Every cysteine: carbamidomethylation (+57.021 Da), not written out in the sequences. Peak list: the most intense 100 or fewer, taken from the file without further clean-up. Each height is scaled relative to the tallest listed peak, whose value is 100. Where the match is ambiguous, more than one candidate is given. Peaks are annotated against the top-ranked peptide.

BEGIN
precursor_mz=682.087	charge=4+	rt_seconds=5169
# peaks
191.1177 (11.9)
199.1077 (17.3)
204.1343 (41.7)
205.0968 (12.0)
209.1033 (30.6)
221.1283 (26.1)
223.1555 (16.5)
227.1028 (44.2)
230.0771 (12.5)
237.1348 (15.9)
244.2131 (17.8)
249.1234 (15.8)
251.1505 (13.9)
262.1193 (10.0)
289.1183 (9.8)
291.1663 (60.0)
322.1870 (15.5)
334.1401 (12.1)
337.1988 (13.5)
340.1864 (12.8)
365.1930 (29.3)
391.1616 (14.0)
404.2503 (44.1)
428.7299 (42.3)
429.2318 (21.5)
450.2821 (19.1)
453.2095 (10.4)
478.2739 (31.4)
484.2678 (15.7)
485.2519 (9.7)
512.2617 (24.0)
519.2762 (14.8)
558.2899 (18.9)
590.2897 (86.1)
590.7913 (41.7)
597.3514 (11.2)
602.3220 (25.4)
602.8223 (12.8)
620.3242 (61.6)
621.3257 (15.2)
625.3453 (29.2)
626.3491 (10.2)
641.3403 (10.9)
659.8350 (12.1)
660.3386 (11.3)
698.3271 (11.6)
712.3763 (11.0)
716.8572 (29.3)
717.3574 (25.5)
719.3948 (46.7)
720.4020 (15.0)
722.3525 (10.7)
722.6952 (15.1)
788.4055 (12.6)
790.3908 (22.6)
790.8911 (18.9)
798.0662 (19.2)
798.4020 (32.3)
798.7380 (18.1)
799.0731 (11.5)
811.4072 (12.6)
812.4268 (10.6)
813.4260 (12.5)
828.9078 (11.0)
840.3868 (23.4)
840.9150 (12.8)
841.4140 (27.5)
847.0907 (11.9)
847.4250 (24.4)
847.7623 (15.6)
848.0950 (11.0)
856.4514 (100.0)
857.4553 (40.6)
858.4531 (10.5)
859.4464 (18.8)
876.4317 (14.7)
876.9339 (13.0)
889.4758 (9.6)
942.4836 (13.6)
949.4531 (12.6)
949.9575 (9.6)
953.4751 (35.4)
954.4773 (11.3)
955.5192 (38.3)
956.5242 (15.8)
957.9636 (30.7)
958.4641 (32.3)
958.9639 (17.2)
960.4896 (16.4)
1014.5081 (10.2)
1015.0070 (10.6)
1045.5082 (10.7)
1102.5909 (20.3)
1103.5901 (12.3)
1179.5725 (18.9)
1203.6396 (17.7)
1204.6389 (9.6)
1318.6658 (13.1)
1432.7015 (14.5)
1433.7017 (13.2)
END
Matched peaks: y(2) = 204.1343 | internal-FG = 205.0968 | internal-AH = 209.1033 | internal-TF-CO = 221.1283 | internal-HI-CO = 223.1555 | internal-ND = 230.0771 | internal-VH = 237.1348 | internal-TF = 249.1234 | internal-HI = 251.1505 | internal-FN = 262.1193 | y(3) = 291.1663 | internal-AHI = 322.1870 | b(3) = 334.1401 | internal-GVAH = 365.1930 | b(4) = 391.1616 | y(4) = 404.2503 | y(8)++ = 428.7299 | internal-VTDI = 429.2318 | internal-HVTD = 453.2095 | internal-AHIY = 485.2519 | y(5) = 519.2762 | y(11)++ = 602.3220 | y(11)++ M+1 = 602.8223 | y(6) = 620.3242 | y(6) M+1 = 621.3257 | y(12)++ = 659.8350 | y(12)++ M+1 = 660.3386 | b(7) = 698.3271 | y(13)++ = 716.8572 | y(13)++ M+1 = 717.3574 | y(7) = 719.3948 | y(7) M+1 = 720.4020 | y(19)+++ = 722.3525 | y(14)++ = 790.3908 | y(14)++ M+1 = 790.8911 | y(22)+++ = 798.0662 | y(22)+++ M+1 = 798.4020 | y(22)+++ M+2 = 798.7380 | y(22)+++ M+3 = 799.0731 | b(8) = 811.4072 | y(15)++ = 840.9150 | y(23)+++ = 847.0907 | y(23)+++ M+1 = 847.4250 | y(23)+++ M+2 = 847.7623 | y(23)+++ M+3 = 848.0950 | y(8) = 856.4514 | y(8) M+1 = 857.4553 | y(8) M+2 = 858.4531 | y(16)++ = 876.4317 | y(16)++ M+1 = 876.9339 | y(17)-NH3++ = 949.4531 | y(17)-NH3++ M+1 = 949.9575 | y(9) = 955.5192 | y(9) M+1 = 956.5242 | y(17)++ = 957.9636 | y(17)++ M+1 = 958.4641 | y(17)++ M+2 = 958.9639 | y(18)++ = 1014.5081 | y(18)++ M+1 = 1015.0070 | b(10) = 1045.5082 | y(10) = 1102.5909 | y(10) M+1 = 1103.5901 | y(11) = 1203.6396 | y(11) M+1 = 1204.6389 | y(12) = 1318.6658 | y(13) = 1432.7015 | y(13) M+1 = 1433.7017
Suggested sequence: DAFGVAHIYATFNDTFVHVTDISGK
Match confidence: 0.99
Mods: none
Elemental formula: C125H181N31O38
Calculated mass: 2724.3184 Da
Explained intensity: 68%
Organism: Entamoeba histolytica
Stretches of unproven order: D1-A2, V5-A6, G24-K25

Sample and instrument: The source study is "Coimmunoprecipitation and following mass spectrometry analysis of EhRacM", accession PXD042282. The sample analysed here came from Entamoeba histolytica HM-1:IMSS. Recorded for this sample: strain: HM-1:IMSS; material: trophozoites; genotype: empty vector (pEhEx-HA mock); treatment: DSP crosslinking; medium: BIS medium; extract: anti-HA co-immunoprecipitation eluate. enzyme=trypsin. The peptides were measured on Orbitrap Fusion Lumos.